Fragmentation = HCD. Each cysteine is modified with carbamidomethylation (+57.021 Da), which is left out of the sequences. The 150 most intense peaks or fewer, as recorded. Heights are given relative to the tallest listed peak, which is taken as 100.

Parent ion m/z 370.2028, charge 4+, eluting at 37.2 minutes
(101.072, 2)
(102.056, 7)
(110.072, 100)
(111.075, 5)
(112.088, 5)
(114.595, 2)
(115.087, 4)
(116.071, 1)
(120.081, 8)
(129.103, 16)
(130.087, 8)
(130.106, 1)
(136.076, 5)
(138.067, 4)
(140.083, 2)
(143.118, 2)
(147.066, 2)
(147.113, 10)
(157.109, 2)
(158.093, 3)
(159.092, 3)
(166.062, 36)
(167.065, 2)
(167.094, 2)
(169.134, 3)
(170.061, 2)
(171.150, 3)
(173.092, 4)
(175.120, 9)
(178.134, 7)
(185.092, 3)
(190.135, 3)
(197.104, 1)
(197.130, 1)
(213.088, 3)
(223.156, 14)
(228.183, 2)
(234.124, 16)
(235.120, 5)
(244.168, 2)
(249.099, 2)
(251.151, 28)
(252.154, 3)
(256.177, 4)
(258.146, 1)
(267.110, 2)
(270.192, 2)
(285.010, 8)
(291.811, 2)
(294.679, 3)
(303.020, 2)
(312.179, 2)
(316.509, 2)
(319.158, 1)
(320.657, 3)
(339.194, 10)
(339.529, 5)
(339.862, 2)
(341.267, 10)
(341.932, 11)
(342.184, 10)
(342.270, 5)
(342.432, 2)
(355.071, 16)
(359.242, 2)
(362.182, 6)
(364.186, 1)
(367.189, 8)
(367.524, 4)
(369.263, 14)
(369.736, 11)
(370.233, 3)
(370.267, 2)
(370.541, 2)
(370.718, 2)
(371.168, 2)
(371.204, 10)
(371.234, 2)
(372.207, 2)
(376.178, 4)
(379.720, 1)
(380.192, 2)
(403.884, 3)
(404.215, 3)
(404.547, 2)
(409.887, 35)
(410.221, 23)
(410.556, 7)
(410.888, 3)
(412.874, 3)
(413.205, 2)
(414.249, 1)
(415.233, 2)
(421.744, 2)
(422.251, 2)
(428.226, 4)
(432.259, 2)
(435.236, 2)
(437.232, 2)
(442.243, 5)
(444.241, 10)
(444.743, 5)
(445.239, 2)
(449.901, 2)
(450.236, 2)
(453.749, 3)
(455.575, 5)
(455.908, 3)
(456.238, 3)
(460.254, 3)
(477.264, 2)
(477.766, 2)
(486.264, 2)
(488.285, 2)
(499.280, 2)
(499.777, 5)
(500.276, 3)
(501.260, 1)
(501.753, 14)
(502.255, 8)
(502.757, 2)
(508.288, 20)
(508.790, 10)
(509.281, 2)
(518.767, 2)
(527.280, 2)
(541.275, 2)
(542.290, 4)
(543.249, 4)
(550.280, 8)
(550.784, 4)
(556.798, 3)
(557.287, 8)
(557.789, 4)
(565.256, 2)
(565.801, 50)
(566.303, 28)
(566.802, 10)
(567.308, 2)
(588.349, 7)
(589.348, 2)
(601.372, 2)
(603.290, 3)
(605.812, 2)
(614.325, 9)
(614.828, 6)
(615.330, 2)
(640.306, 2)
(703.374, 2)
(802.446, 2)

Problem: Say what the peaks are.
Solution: y1 +K at 147.113; y3 +RE at 432.259; y5 +GV at 588.349; y5 2+ at 294.679; y6 +D at 703.374; y7 +V at 802.446; y9 2+ +GR at 508.288; y9 3+ at 339.194; y10 2+ +D at 565.801; y11 2+ +P at 614.325; y11 3+ at 409.887; y12 3+ +H at 455.575; y12 4+ at 341.932; b2 +IH at 251.151; y1-H2O at 129.103; y1-NH3 at 130.087; y2-H2O at 258.146; y3-H2O at 414.249; y3-NH3 at 415.233; y9-H2O 2+ at 499.280; y9-NH3 2+ at 499.777; y10-H2O 2+ at 556.798; y10-NH3 2+ at 557.287; y11-NH3 2+ at 605.812; a2 at 223.156; int PD-CO at 185.092; int PD at 213.088; int RV-CO at 228.183; int HP at 235.120; int RV at 256.177; int RVD at 371.204; int DGRV at 428.226; int GVRE at 442.243; int PDGRVD at 640.306; imm E at 102.056; imm H at 110.072; imm R-NH3 at 112.088; imm H iso1 at 111.075; y1-H2O iso1 at 130.106; b2 iso1 at 252.154; y9 3+ iso1 at 339.529; y9 3+ iso2 at 339.862; y12 4+ iso1 at 342.184; y12 4+ iso2 at 342.432; int RVD iso1 at 372.207; y11 3+ iso1 at 410.221; y11 3+ iso2 at 410.556; y11 3+ iso3 at 410.888; y12 3+ iso1 at 455.908; y12 3+ iso2 at 456.238; y9-NH3 2+ iso1 at 500.276; y9 2+ iso1 at 508.790; y10-NH3 2+ iso1 at 557.789; y10 2+ iso1 at 566.303; y10 2+ iso2 at 566.802; y10 2+ iso3 at 567.308; y5 iso1 at 589.348; y11 2+ iso1 at 614.828; y11 2+ iso2 at 615.330

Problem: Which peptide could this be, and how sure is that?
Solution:
  IHPDGRVDGVREK (confidence 99%)